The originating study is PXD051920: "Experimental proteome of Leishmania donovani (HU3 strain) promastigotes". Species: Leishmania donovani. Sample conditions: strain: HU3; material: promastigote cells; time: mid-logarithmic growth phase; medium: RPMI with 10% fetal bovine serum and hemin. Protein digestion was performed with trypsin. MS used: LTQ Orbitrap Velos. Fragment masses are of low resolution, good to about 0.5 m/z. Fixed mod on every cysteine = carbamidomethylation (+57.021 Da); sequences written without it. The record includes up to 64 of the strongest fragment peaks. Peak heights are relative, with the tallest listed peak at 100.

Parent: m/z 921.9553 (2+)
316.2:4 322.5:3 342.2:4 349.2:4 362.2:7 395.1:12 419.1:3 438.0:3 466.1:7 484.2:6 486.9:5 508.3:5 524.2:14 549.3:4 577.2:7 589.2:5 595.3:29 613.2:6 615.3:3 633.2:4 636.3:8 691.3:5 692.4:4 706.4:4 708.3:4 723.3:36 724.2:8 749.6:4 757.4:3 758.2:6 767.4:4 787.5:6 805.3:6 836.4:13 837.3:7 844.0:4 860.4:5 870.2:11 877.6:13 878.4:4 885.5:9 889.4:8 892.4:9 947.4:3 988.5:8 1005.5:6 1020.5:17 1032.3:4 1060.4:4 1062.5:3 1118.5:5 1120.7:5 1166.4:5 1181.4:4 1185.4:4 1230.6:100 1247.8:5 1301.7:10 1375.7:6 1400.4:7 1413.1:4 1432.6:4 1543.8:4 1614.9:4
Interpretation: EPADEAPLIALSCNQSK (confidence 0.90)
Modified residues: only the fixed ones
Chemical formula: C77H127N21O29S
Calculated mass: 1841.8829 Da
Cleavages seen: 7 of 16
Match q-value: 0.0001
Order not shown by the fragments: E1-E5, P7-L8, I9-A10, C13-N14, Q15-K17
Fragment ions: 362.2 (y3) | 395.1 (b4-H2O) | 524.2 (b5-H2O) | 595.3 (b6-H2O) | 613.2 (b6) | 636.3 (y5) | 706.4 (y6-NH3) | 723.3 (y6) | 724.2 (y6+i) | 805.3 (b8-H2O) | 836.4 (y7) | 837.3 (y7+i) | 889.4 (y8-H2O) | 1020.5 (y9) | 1120.7 (b11) | 1230.6 (y11) | 1301.7 (y12)